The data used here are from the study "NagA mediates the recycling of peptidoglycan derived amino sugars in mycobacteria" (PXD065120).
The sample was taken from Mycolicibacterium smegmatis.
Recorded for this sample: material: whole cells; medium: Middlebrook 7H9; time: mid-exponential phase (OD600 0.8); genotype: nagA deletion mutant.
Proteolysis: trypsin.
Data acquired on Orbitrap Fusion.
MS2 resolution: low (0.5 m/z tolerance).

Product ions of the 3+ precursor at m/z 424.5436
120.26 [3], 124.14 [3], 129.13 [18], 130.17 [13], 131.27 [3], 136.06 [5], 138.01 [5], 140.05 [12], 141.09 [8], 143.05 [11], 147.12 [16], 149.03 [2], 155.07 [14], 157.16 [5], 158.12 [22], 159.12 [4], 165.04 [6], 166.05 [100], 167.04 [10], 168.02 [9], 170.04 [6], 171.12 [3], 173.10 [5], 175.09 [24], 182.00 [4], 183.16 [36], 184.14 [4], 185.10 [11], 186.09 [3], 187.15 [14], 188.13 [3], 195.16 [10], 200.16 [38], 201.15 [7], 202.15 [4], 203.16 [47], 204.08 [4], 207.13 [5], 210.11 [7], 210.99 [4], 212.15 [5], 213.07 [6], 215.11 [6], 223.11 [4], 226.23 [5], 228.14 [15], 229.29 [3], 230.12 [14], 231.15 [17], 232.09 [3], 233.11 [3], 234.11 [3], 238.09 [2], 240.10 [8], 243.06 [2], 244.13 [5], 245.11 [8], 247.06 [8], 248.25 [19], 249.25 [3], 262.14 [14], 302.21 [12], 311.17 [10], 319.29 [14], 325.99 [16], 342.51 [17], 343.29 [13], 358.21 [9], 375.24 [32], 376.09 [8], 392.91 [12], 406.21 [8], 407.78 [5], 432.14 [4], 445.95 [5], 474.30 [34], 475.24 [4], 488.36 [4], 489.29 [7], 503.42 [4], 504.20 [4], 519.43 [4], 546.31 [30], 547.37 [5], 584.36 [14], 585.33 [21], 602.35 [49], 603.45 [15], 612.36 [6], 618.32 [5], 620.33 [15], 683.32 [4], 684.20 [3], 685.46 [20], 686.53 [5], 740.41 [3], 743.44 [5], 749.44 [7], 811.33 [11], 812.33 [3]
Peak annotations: {"203.16": "a2", "546.31": "y6", "175.09": "y1", "158.12": "y1-NH3", "231.15": "b2", "319.29": "y3", "302.21": "y3-NH3", "811.33": "y9", "489.29": "y5", "547.37": "y6 isotope", "683.32": "y7", "740.41": "y8", "812.33": "y9 isotope"}
Best match: TEMVAGHGGLSGR (very strong)
Modifications: none | Formula: C51H86N18O18S | Error: +0.1 ppm | Share of listed intensity explained: 18% | Bond coverage: 8 of 12 | From protein: Protease 2 (MSMEG_5839, A0R4H9) | Residues: 669-681 | Protein's organism: Mycolicibacterium smegmatis | Order not fixed by the main ion series: T1-E2, M3-V4, G9-L10, S11-G12